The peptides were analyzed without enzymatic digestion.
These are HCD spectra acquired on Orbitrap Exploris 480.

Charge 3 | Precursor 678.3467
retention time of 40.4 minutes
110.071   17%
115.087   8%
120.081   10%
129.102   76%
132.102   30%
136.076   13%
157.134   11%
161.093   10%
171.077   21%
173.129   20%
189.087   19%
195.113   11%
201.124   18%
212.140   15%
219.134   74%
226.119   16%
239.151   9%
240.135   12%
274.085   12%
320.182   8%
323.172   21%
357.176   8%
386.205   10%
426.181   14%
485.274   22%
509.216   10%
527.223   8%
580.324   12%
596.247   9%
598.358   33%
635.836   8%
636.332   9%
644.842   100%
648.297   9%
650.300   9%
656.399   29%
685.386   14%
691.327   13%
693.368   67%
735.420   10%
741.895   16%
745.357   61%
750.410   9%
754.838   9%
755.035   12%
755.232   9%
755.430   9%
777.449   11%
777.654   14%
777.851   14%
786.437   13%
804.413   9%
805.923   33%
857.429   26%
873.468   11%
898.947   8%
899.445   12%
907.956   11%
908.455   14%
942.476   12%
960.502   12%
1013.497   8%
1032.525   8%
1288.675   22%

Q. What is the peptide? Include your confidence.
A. {"KQEVISTSSKAEPPQCTSL": "99%"}

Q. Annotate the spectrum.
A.
b2-H2O^2	120.08
y1	132.10
int. ST-CO	161.09
int. ST-H2O	171.08
int. ST	189.09
int. PP	195.11
y2-H2O	201.12
y2	219.13
int. PQ	226.12
b2-H2O	239.15
b2-NH3	240.14
y3	320.18
int. PPQ	323.17
int. QEV	357.18
b3	386.21
int. PPQC	426.18
b4	485.27
b11^2	580.32
b5	598.36
b12-H2O^2	635.84
b12-NH3^2	636.33
b12^2	644.84
y6	648.30
b6	685.39
b13^2	693.37
b14^2	741.90
y7	745.36
b7	786.44
b15^2	805.92
b16^2	857.43
b8	873.47
b17-H2O^2	898.95
b17-NH3^2	899.45
b17^2	907.96
b17^2+i	908.46
b9	960.50
b12	1288.68

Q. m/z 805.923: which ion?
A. The ion observed at m/z 805.923 is b15^2. It represents the first 15 residues (KQEVISTSSKAEPPQ), charge 2+.

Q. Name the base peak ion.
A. The annotation at m/z 644.842 is b12^2, which stands for the first 12 residues (KQEVISTSSKAE), charge 2+.